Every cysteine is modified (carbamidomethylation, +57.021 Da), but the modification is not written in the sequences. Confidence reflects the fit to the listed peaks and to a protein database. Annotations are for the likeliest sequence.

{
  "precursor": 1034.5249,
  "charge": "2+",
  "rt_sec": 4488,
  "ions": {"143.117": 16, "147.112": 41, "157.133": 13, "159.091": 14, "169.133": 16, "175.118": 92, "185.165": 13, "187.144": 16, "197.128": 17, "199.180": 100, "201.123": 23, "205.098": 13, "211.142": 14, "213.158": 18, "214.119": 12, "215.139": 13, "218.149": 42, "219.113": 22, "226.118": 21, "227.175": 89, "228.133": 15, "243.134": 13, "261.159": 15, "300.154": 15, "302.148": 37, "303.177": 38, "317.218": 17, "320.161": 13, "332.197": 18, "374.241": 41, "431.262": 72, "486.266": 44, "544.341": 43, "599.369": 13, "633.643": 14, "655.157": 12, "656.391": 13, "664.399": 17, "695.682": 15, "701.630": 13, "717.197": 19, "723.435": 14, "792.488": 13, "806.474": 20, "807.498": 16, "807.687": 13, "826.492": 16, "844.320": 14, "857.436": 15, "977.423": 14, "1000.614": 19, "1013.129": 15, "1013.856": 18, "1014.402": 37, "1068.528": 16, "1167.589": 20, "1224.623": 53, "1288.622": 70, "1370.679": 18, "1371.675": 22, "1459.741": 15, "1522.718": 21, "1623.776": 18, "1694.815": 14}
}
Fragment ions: y1+ = 147.112, a2+ = 199.180, y2-NH3+ = 201.123, y2+ = 218.149, b2+ = 227.175, FAT-H2O internal = 302.148, y3+ = 317.218, FAT internal = 320.161, IFA internal = 332.197, b3+ = 374.241, y4+ = 431.262, y5+ = 544.341, y7+ = 806.474, y9+ = 1068.528, y11-CH4SO+ = 1224.623, y11+ = 1288.622, y13+ = 1522.718, y14+ = 1623.776, y15+ = 1694.815
Likeliest peptide: IIFATSFGYM(+15.99)DYVINVAK, very strong, 99%
Share of listed intensity explained: 47%
Backbone bonds with an ion: 12 of 17
Neutral mass: 2067.035 Da

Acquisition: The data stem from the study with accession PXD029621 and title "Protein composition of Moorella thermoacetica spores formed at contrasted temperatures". Biological source: Moorella thermoacetica ATCC 39073. The peptides come from proteins digested with trypsin. The mass spectrometer used was Exactive Plus, with HCD as the fragmentation method.